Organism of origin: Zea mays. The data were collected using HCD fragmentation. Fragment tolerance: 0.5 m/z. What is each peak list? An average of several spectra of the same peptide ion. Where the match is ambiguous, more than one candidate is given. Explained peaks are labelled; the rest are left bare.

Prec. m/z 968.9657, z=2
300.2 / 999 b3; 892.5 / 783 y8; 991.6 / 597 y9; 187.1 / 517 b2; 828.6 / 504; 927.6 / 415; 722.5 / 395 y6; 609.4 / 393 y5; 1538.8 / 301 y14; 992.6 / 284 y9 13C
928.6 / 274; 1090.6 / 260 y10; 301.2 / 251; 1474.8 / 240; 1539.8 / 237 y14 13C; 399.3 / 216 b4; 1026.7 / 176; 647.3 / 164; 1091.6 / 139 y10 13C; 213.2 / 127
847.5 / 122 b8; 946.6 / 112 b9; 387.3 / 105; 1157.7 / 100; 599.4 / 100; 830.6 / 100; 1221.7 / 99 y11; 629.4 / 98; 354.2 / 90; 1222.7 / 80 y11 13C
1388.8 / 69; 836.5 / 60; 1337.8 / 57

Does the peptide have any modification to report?
Yes. Reportable: oxidation on M17.

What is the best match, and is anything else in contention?
GELVSDDMVVGIIDEAM[Oxidation]K, almost certain